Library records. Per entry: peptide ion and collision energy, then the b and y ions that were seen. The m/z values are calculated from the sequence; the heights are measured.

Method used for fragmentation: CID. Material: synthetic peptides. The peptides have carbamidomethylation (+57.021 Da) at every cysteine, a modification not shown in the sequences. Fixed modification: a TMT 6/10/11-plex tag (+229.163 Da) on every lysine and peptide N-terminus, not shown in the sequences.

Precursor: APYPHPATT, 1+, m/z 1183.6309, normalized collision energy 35
  389.203;80 <y(4)>
  398.260;20 <b(2)>
  526.262;20 <y(5)>
  561.323;390 <b(3)>
  623.315;330 <y(6)>
  658.376;20 <b(4)>
  786.378;30 <y(7)>
  795.435;929 <b(5)>
  883.431;999 <y(8)>
  892.488;30 <b(6)>
  963.525;220 <b(7)>
  1064.573;180 <b(8)>

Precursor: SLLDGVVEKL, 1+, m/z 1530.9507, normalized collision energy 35
  489.360;70 <y(2)>
  543.370;30 <b(3)>
  618.402;90 <y(3)>
  658.397;330 <b(4)>
  715.419;90 <b(5)>
  717.471;130 <y(4)>
  814.487;180 <b(6)>
  816.539;20 <y(5)>
  873.561;999 <y(6)>
  913.556;160 <b(7)>
  988.588;120 <y(7)>
  1042.598;170 <b(8)>
  1101.672;60 <y(8)>
  1214.756;80 <y(9)>
  1399.856;559 <b(9)>

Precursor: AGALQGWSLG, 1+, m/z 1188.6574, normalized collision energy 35
  358.229;60 <b(2)>
  429.266;210 <b(3)>
  542.350;290 <b(4)>
  670.409;649 <b(5)>
  727.430;569 <b(6)>
  831.436;10 <y(8)>
  888.457;20 <y(9)>
  913.509;949 <b(7)>
  1000.541;999 <b(8)>
  1113.625;819 <b(9)>

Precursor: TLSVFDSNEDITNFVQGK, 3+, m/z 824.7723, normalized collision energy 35
  331.218;87 <b(1)>
  376.276;434 <y(1)>
  433.297;652 <y(2)>
  444.302;87 <b(2)>
  461.271;43 <y(6)^2>
  511.795;87 <y(7)^2>
  531.334;87 <b(3)>
  561.356;999 <y(3)>
  630.402;304 <b(4)>
  660.424;608 <y(4)>
  690.372;130 <y(10)^2>
  747.393;87 <y(11)^2>
  777.471;434 <b(5)>
  790.910;87 <y(12)^2>
  807.493;565 <y(5)>
  848.423;87 <y(13)^2>
  892.498;217 <b(6)>
  921.536;261 <y(6)>
  979.530;174 <b(7)>
  1022.583;261 <y(7)>
  1071.549;304 <y(17)^2>
  1093.573;87 <b(8)>
  1135.667;43 <y(8)>
  1222.615;87 <b(9)>
  1337.642;87 <b(10)>
  1450.726;174 <b(11)>
  1493.780;130 <y(11)>

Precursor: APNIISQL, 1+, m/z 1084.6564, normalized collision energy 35
  398.260;10 <b(2)>
  460.277;10 <y(4)>
  512.303;180 <b(3)>
  625.387;699 <b(4)>
  738.471;999 <b(5)>
  784.456;450 <y(7)>
  825.503;410 <b(6)>
  953.562;709 <b(7)>

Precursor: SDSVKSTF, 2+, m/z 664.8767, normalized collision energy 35
  317.202;60 <b(1)>
  432.229;519 <b(2)>
  488.297;220 <b(5)^2>
  519.261;60 <b(3)>
  531.813;999 <b(6)^2>
  582.337;420 <b(7)^2>
  618.330;90 <b(4)>
  711.424;100 <y(4)>
  810.492;60 <y(5)>
  897.524;549 <y(6)>
  1012.551;80 <y(7)>

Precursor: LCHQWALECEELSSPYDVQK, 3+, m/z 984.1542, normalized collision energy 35
  343.254;10 <b(1)>
  376.276;190 <y(1)>
  384.705;20 <b(4)^2>
  477.745;30 <b(5)^2>
  489.777;60 <y(6)^2>
  503.285;30 <b(2)>
  504.334;250 <y(2)>
  513.263;110 <b(6)^2>
  533.293;40 <y(7)^2>
  569.805;70 <b(7)^2>
  603.403;490 <y(3)>
  633.351;20 <y(9)^2>
  634.326;150 <b(8)^2>
  640.344;60 <b(3)>
  714.342;140 <b(9)^2>
  718.430;190 <y(4)>
  768.402;100 <b(4)>
  778.863;380 <b(10)^2>
  842.409;50 <y(12)^2>
  843.384;989 <b(11)^2>
  881.493;80 <y(5)>
  899.926;999 <b(12)^2>
  906.930;30 <y(13)^2>
  943.442;370 <b(13)^2>
  954.482;130 <b(5)>
  963.472;50 <y(14)^2>
  986.958;20 <b(14)^2>
  1025.519;150 <b(6)>
  1035.485;30 <b(15)^2>
  1065.578;709 <y(7)>
  1117.016;190 <b(16)^2>
  1138.603;210 <b(7)>
  1152.610;609 <y(8)>
  1156.059;20 <y(17)^2>
  1174.530;310 <b(17)^2>
  1224.589;380 <y(18)^2>
  1265.694;150 <y(9)>
  1267.646;220 <b(8)>
  1288.093;260 <b(19)^2>
  1394.736;60 <y(10)>
  1427.676;30 <b(9)>
  1523.779;20 <y(11)>
  1556.719;20 <b(10)>
  1683.810;20 <y(12)>
  1685.761;20 <b(11)>
  1798.845;20 <b(12)>
  1812.852;30 <y(13)>
  1885.877;20 <b(13)>
  1972.909;20 <b(14)>